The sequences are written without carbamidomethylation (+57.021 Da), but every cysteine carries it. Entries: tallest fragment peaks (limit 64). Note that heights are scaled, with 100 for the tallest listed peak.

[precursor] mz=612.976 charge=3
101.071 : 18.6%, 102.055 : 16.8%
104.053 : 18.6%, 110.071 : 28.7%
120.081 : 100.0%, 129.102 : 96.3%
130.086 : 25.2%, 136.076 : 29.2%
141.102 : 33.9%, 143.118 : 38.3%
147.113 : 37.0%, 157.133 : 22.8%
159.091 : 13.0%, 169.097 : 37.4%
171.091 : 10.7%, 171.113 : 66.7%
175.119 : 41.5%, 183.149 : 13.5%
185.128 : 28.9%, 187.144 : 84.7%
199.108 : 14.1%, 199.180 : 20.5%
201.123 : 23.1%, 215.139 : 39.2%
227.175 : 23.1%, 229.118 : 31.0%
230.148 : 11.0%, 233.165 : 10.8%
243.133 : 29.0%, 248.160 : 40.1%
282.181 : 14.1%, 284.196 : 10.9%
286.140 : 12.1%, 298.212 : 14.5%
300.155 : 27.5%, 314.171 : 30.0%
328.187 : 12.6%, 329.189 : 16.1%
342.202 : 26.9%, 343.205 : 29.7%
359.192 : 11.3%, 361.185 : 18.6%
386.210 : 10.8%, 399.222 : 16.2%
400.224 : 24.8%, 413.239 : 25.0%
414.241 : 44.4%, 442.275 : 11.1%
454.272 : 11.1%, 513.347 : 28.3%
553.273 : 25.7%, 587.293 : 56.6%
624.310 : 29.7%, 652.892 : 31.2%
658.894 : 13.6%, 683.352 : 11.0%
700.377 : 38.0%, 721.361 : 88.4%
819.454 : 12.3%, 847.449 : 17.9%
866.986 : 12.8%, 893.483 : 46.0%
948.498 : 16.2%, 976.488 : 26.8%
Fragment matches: {"y1 +R": 175.119, "y5": 553.273, "y6 +A": 624.310, "y7 +P": 721.361, "y7++": 361.185, "b2 +GL": 171.113, "b4 +VE": 399.222, "a2": 143.118, "int(LVE)": 342.202, "immonium E": 102.055, "immonium M": 104.053, "immonium Y": 136.076}
Candidate peptides:
1. GLVETDISMAVPAGTYGR, good, 90%
Modifications: none | Molecular formula: C79H129N21O27S | Calculated monoisotopic mass: 1835.9087 Da | Matched intensity: 23% | Bond coverage: 6 of 17 | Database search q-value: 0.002 | From protein: Deoxyuridine 5'-triphosphate nucleotidohydrolase (dut-1, Q6MVL2) | Protein positions: 56-73

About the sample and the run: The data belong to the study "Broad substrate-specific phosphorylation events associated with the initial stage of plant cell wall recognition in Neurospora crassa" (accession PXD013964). The sample was sourced from Neurospora crassa. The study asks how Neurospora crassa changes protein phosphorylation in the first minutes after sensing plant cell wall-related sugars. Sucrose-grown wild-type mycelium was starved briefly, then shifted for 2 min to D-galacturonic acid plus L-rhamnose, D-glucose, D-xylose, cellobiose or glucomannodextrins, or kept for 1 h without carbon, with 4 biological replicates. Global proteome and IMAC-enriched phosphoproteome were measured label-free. Proteolysis: trypsin. Spectra were acquired on Q Exactive.